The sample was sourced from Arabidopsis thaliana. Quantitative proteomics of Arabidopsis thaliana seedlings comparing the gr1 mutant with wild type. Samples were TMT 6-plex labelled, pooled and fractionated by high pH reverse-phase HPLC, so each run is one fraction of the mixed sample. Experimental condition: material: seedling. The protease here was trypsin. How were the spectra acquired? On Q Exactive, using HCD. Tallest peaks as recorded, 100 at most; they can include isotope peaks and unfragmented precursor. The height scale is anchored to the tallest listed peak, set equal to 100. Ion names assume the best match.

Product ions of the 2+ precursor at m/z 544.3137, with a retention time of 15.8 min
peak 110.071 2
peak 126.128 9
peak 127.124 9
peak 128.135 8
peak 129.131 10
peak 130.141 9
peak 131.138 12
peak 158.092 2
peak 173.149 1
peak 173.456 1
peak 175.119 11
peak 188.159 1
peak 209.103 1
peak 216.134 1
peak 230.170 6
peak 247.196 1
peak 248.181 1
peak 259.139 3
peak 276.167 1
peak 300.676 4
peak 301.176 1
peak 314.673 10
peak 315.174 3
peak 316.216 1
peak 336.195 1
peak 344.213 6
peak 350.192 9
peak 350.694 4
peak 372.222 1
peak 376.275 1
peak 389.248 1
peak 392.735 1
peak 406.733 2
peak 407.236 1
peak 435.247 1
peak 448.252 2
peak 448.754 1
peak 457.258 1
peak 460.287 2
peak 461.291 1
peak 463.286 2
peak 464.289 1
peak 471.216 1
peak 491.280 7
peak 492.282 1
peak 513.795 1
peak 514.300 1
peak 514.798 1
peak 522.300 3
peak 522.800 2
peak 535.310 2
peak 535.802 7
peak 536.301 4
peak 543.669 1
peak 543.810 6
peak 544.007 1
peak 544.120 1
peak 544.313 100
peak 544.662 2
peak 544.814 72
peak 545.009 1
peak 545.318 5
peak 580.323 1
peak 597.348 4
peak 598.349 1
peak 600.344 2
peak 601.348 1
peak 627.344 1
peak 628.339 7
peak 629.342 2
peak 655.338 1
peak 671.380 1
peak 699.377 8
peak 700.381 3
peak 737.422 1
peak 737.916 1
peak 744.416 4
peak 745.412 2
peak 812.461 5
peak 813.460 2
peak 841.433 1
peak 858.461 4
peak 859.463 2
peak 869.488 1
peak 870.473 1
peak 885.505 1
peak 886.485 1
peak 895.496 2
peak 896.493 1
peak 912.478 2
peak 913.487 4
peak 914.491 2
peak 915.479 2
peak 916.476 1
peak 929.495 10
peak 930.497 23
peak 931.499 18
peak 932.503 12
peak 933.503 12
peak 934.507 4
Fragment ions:
| m/z | ion |
|---|---|
| 175.119 | y(1) +R |
| 276.167 | y(2) +T |
| 389.248 | y(3) +L |
| 460.287 | y(4) +A |
| 597.348 | y(5) +H |
| 744.416 | y(6) +F |
| 344.213 | b(1) +(+229.16)-N |
| 491.280 | b(2) +F |
| 628.339 | b(3) +H |
| 699.377 | b(4) +A |
| 350.192 | b(4)^2 |
| 812.461 | b(5) +L |
| 406.733 | b(5)^2 |
| 457.258 | b(6)^2 +T |
| 158.092 | y(1)-NH3 |
| 259.139 | y(2)-NH3 |
| 372.222 | y(3)-NH3 |
| 580.323 | y(5)-NH3 |
| 895.496 | b(6)-H2O |
| 448.252 | b(6)-H2O^2 |
| 316.216 | a(1) |
| 463.286 | a(2) |
| 600.344 | a(3) |
| 671.380 | a(4) |
| 535.310 | prec-H2O^2 |
| 535.802 | prec-NH3^2 |
| 544.313 | prec^2 |
| 209.103 | internal HA |
| 110.071 | Imm-H |
| 230.170 | cleaved tag |
| 126.128 | reporter ion |
| 127.124 | reporter ion |
| 128.135 | reporter ion |
| 129.131 | reporter ion |
| 130.141 | reporter ion |
| 131.138 | reporter ion |
| 350.694 | b(4)^2 13C |
| 407.236 | b(5)^2 13C |
| 448.754 | b(6)-H2O^2 13C |
| 461.291 | y(4) 13C |
| 464.289 | a(2) 13C |
| 492.282 | b(2) 13C |
| 536.301 | prec-NH3^2 13C |
| 544.814 | prec^2 13C |
| 545.318 | prec^2 13C2 |
| 598.349 | y(5) 13C |
| 601.348 | a(3) 13C |
| 629.342 | b(3) 13C |
| 700.381 | b(4) 13C |
| 745.412 | y(6) 13C |
| 813.460 | b(5) 13C |
| 896.493 | b(6)-H2O 13C |
What it could be:
* (+229.16)-NFHALTR - high
PTMs: a TMT 6/10/11-plex tag on the N-terminus; Chemical formula: C46[13C]4H79N14[15N]O12; Theoretical neutral mass: 1086.6137 Da; Share of listed intensity explained: 71%; Backbone bonds with an ion: 6 of 6; Measured neutral mass: 1086.613 Da